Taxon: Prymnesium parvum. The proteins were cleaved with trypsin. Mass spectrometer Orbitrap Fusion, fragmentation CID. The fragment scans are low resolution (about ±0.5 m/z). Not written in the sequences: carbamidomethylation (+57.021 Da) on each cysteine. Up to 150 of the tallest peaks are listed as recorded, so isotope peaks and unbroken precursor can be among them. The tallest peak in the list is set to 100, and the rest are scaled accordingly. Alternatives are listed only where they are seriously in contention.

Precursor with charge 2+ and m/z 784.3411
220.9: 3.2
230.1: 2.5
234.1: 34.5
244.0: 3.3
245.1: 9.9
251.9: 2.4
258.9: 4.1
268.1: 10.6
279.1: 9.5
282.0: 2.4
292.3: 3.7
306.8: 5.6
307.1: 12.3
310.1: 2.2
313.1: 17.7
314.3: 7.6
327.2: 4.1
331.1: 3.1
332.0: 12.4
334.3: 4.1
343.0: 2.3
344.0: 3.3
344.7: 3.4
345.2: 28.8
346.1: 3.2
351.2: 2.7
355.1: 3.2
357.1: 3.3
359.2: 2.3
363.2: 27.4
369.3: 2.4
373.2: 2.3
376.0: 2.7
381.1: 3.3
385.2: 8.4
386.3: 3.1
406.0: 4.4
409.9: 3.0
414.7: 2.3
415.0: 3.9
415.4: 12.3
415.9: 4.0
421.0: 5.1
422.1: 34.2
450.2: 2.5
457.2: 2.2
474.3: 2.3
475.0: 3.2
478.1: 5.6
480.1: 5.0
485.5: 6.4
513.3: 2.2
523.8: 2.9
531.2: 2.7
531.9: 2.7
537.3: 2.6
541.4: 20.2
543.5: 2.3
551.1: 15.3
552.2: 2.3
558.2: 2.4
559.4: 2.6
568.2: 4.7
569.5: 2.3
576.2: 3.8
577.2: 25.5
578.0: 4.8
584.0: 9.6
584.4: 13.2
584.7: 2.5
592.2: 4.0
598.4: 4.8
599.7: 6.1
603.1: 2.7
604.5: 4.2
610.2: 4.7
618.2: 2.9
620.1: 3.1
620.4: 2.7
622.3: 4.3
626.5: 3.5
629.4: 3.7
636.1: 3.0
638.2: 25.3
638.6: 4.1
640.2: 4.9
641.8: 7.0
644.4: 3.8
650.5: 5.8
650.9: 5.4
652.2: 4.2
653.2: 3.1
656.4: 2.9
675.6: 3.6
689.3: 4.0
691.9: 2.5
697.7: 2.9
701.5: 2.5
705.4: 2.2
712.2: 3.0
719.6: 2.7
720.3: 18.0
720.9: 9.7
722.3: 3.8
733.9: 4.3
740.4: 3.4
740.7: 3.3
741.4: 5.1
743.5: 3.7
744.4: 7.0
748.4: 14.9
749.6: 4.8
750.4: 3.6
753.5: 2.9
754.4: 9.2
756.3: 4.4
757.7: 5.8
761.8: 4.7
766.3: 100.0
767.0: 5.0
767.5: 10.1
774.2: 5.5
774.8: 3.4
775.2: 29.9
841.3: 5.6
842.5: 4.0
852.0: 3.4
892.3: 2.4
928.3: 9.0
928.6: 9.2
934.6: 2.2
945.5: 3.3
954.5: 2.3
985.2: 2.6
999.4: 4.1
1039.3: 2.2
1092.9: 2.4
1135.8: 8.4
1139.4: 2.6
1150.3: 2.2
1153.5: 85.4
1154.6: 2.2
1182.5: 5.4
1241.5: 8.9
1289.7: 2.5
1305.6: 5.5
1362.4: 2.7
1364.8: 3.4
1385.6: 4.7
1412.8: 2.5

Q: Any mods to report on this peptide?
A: No modification to report.

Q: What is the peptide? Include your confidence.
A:
1) ATLEPGASSTCSACR: 99%

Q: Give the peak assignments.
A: {"1153.5": "y11", "775.2": "prec-H2O++", "577.2": "y11++", "541.4": "a6", "415.4": "b4", "268.1": "b3-H2O", "928.6": "y8", "754.4": "y6", "569.5": "b6", "1154.6": "y11 iso1"}

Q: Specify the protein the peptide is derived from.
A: RING-type domain-containing protein (AB1Y20_007460, A0AB34IXJ3), residues 159 to 173.

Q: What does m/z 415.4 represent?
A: The annotation at m/z 415.4 is b4, which stands for the first 4 residues (ATLE), charge 1+.

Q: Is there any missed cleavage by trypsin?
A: The peptide contains none.

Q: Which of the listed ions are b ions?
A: b4 and b6.